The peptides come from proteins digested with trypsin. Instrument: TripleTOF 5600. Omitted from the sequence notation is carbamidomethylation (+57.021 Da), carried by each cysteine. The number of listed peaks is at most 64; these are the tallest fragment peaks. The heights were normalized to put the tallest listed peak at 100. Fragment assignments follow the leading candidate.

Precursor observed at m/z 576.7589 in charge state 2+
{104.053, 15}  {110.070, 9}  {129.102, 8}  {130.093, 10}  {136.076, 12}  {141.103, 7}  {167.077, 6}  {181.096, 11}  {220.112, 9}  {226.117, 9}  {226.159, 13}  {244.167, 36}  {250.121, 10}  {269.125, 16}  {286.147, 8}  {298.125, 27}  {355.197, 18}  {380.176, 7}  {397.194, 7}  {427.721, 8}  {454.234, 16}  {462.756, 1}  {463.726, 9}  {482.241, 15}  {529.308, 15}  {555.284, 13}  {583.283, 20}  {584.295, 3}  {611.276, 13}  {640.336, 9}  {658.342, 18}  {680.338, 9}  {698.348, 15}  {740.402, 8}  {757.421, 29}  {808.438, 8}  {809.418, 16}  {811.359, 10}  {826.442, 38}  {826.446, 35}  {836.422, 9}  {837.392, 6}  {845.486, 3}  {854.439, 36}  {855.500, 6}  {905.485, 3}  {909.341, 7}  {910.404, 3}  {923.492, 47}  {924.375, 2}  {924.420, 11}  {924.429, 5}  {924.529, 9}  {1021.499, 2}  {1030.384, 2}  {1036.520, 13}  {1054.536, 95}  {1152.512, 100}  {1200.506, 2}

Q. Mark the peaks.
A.
| m/z | ion |
|---|---|
| 104.053 | M immonium |
| 129.102 | y1-H2O |
| 244.167 | y2 |
| 298.125 | b3-H3PO4 |
| 355.197 | y3-H2O |
| 397.194 | b4-H3PO4 |
| 529.308 | y4 |
| 640.336 | y5-H2O |
| 658.342 | y5 |
| 740.402 | y6-NH3 |
| 757.421 | y6 |
| 826.442 | y7-H3PO4 |
| 909.341 | b7 |
| 923.492 | y8-H3PO4 |
| 924.420 | y7 |
| 1152.512 | precursor |

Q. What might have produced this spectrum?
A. MPS[Phospho]VEREPK (confidence 0.99)